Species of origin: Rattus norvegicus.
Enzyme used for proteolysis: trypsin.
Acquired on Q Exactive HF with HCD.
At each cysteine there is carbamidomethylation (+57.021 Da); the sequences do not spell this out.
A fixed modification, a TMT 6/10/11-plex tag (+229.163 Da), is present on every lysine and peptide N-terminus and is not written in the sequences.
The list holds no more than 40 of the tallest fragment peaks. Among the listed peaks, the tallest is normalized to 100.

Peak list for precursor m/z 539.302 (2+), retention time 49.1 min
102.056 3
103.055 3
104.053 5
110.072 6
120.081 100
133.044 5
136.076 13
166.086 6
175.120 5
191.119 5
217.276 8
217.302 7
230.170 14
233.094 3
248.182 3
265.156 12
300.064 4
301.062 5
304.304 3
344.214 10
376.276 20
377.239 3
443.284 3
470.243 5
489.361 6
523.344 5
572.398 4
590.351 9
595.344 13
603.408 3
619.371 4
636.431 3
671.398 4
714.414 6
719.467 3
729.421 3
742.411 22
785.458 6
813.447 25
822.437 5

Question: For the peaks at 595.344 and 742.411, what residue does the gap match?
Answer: Measured gap 147.067 versus residue mass 147.068: a match to phenylalanine (F).

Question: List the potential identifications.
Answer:
1. NPPGFAFV: fairly high

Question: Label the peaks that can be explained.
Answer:
120.081 imm F
230.170 intact tag
265.156 y2
344.214 b1
470.243 internal PPGFA
595.344 b4
714.414 a5
742.411 b5
785.458 a6
813.447 b6

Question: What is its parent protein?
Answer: Serine/arginine-rich splicing factor 7 (Srsf7, A6H9R6), residues 45 to 52; number of other genes with the same peptide: 3.